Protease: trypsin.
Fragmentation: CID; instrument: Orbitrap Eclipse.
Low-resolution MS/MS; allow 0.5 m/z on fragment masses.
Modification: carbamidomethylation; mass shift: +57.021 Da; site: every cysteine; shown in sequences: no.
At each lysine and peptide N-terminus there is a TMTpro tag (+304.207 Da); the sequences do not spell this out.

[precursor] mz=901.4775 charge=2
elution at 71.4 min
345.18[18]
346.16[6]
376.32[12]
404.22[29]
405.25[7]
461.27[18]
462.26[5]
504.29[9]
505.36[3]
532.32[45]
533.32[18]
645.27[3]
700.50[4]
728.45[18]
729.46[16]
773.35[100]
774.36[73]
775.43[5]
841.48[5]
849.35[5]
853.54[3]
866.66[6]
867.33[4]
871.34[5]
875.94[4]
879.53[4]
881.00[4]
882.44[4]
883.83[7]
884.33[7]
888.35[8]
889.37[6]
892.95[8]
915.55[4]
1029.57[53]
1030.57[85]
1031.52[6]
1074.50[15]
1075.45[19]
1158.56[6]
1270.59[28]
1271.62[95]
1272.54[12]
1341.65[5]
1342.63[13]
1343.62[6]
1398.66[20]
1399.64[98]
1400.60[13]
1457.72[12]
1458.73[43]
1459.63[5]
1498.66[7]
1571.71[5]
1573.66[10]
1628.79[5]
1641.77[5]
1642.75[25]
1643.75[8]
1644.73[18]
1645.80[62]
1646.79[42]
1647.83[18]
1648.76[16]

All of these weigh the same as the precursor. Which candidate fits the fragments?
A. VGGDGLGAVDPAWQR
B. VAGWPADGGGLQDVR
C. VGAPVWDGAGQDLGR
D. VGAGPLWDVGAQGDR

Candidate C, VGAPVWDGAGQDLGR.

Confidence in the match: 0.99
What each peak is: 345.18 is y3, 376.32 is a1, 404.22 is b1, 405.25 is b1 M+1, 461.27 is b2, 462.26 is b2 M+1, 504.29 is a3, 532.32 is b3, 533.32 is b3 M+1, 645.27 is y6, 700.50 is a5, 728.45 is b5, 773.35 is y8, 871.34 is y9-NH3, 888.35 is y9, 1029.57 is b7, 1074.50 is y10, 1270.59 is y12, 1341.65 is y13, 1342.63 is b11, 1343.62 is b11 M+1, 1398.66 is y14, 1457.72 is b12